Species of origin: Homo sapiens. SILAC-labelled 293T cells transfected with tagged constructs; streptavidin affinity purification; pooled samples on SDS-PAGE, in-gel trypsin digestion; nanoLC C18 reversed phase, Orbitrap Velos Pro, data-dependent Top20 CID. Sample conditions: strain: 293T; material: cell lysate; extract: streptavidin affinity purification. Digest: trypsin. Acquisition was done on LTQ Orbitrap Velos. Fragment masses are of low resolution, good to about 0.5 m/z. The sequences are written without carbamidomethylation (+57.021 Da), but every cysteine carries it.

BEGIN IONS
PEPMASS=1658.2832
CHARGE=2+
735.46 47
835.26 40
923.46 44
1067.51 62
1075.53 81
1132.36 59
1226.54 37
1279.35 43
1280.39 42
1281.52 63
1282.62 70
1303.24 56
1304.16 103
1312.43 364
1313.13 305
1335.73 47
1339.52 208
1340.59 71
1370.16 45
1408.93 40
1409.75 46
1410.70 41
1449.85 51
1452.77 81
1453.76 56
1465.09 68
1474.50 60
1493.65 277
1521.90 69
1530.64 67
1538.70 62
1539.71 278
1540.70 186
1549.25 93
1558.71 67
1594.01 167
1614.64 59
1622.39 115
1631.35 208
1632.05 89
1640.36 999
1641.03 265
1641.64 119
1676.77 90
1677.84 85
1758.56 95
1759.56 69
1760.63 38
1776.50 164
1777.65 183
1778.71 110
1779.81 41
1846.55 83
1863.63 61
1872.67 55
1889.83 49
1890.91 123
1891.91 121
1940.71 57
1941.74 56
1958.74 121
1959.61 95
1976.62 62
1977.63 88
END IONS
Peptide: EAESCDCLQGFQLTHSLGGGTGSGMGTLLISK[Label:2H(4)]
Estimated probability: 0.60
Close rivals: EAESCDCLQGFQLTHSLGGGTGSGMGTLLLSK[Label:2H(4)] 0.40
Mass alone cannot separate the I and L versions.
Neutral mass: 3314.552 Da
Labelled peaks, assuming the first: y7 735.46, y9 923.46, y11 1067.51, b10-H2O 1132.36, b11-H2O 1279.35, y14 1282.62, y26^2+ 1312.43, y15 1339.52, y15 iso1 1340.59, y16 1452.77, y16 iso1 1453.76, y29^2+ 1493.65, y17 1539.71, y17 iso1 1540.70, y30-H2O^2+ 1549.25, b14-NH3 1622.39, y18 1676.77, y18 iso1 1677.84, b15-H2O 1758.56, b15 1776.50, b15 iso1 1777.65, b16-NH3 1846.55, b16 1863.63, y20 1890.91, y20 iso1 1891.91, b17-H2O 1958.74, b17-H2O iso1 1959.61, b17 1976.62, b17 iso1 1977.63